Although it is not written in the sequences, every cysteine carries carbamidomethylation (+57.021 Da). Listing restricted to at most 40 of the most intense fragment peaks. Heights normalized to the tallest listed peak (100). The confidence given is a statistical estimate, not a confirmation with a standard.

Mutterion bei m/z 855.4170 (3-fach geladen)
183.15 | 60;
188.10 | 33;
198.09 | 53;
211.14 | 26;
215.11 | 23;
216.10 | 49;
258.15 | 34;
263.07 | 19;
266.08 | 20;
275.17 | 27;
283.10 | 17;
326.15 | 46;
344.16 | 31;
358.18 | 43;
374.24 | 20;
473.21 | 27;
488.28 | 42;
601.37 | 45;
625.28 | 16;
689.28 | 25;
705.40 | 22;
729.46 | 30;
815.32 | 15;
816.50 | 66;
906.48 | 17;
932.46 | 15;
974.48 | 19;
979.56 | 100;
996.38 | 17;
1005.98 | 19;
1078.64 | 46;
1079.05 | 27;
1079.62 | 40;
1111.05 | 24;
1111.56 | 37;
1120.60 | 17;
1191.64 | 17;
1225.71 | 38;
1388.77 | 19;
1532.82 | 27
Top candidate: NTQPIM[+15.9949]N[+0.9840]TN[+0.9840]GSYFVYSKLNVQK (0.99)
Mods: oxidation on M6, deamidation on N7 and deamidation on N9; Precursor mass error: +1.1 ppm; Share of listed intensity explained: 81%; Observed mass: 2563.229 Da; Residues whose order the peaks leave open: N1-T2, P4-I5, N7-N9, G10-S11, Q21-K22
Ions assigned:
275.17,y2
374.24,y3
488.28,y4
601.37,y5
729.46,y6
816.50,y7
979.56,y8
1078.64,y9
1225.71,y10
1388.77,y11
1532.82,y13
932.46,y16++
1005.98,y17++
1111.05,y19++
216.10,b2
344.16,b3
258.15,y2-NH3
1079.05,y19-CH4SO++
198.09,b2-H2O
326.15,b3-H2O
188.10,a2
183.15,internal PI-CO
211.14,internal PI
263.07,internal M[+15.9949]N[+0.9840]
358.18,internal PIM[+15.9949]
473.21,internal PIM[+15.9949]N[+0.9840]
689.28,internal PIM[+15.9949]N[+0.9840]TN[+0.9840]
1111.56,y19++ 13C

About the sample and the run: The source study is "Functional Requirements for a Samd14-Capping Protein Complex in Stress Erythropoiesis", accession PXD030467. Mouse G1E-ΔEnh erythroid cells lacking Samd14 were engineered to express HA-tagged Samd14 or empty vector. Anti-HA pulldowns were analysed by mass spectrometry to find Samd14-interacting proteins, such as the actin capping protein complex. Experimental condition: organism: Mus musculus; material: G1E-ΔEnh cells, anti-HA pulldown. Which instrument? Q Exactive.